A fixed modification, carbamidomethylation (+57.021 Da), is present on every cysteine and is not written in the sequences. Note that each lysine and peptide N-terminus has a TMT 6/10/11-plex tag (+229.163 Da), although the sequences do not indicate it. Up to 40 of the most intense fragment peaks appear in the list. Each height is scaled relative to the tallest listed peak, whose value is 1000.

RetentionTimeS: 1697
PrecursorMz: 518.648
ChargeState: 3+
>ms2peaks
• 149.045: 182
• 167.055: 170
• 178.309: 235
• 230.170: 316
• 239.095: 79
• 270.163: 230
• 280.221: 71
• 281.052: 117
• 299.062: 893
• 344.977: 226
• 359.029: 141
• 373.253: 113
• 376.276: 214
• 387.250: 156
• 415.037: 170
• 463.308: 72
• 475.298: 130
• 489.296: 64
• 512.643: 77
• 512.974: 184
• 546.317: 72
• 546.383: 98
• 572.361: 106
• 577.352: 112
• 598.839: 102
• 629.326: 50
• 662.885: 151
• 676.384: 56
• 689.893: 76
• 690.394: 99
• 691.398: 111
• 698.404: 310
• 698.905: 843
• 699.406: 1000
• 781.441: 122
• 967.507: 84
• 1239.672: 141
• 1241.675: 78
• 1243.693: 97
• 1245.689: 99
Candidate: KGEGFNSK
Confidence in the match: secure, 99%
PTMs: only the fixed ones; Theoretical neutral mass: 1552.9182 Da; Explained intensity: 19%; Bonds covered: 5 of 7; Precursor neutral mass: 1552.922 Da; Stretches of unproven order: G2-E3, G4-F5
Peak labels: 230.17 -> whole tag; 376.28 -> y1; 387.25 -> b3^2; 463.31 -> y2; 489.30 -> b5^2; 512.64 -> parent-18^3; 512.97 -> parent-17^3; 546.32 -> b6^2; 577.35 -> y3; 781.44 -> y5; 967.51 -> y7

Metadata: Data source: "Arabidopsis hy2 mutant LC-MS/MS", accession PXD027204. In terms of species, the sample is from Arabidopsis thaliana. The study asks how the phytochromobilin synthase gene HY2 takes part in the salt stress response of Arabidopsis. Seedlings of wild type (Col-4) and the hy2 mutant were treated with 200 mM NaCl or water (mock) for 5 h. Proteins were compared by TMT6-labelled quantitative proteomics with peptide pre-fractionation. Seedlings lysed in urea/SDS buffer, FASP digestion, TMT6 labelling, offline pre-fractionation on Ultimate 3000, nano-LC-MS/MS on Orbitrap Fusion Lumos with EASY-nLC; Proteome Discoverer 2.1 and Scaffold Q+. Experimental condition: strain: Col-4; material: seedlings; genotype: wild type; medium: half-strength Murashige and Skoog, 1% sucrose, agar; fraction: 5. Digestion of the proteins employed trypsin. Instrument and fragmentation method: Orbitrap Fusion Lumos, HCD.